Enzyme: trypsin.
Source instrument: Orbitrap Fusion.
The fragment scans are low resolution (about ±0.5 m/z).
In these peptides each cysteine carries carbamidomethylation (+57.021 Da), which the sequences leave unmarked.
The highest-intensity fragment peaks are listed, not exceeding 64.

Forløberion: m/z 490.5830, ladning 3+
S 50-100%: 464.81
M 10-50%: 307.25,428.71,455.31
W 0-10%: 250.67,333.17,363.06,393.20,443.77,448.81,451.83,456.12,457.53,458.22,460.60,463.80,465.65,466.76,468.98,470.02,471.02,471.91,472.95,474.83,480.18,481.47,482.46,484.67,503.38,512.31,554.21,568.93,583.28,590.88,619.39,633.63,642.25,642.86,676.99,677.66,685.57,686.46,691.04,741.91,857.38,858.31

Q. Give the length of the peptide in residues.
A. A total of 13 residues.

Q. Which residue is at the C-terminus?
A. Arginine (R).

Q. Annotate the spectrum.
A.
250.67: y4++
307.25: y5++
363.06: y3+
428.71: y11+++
443.77: y8++
484.67: prec-H2O+++
512.31: y9++
554.21: b10++
568.93: y10++
642.25: y11++
857.38: b8+
858.31: b8+ isotope

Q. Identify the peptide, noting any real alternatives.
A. VSFIHTGDLHMGR, probability 99%

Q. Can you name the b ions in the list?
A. b8 and b10.

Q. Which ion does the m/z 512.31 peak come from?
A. What appears at m/z 512.31 is y9++, namely the last 9 residues (HTGDLHMGR), charge 2+.

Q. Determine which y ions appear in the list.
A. y3, y4, y5, y8, y9, y10 and y11.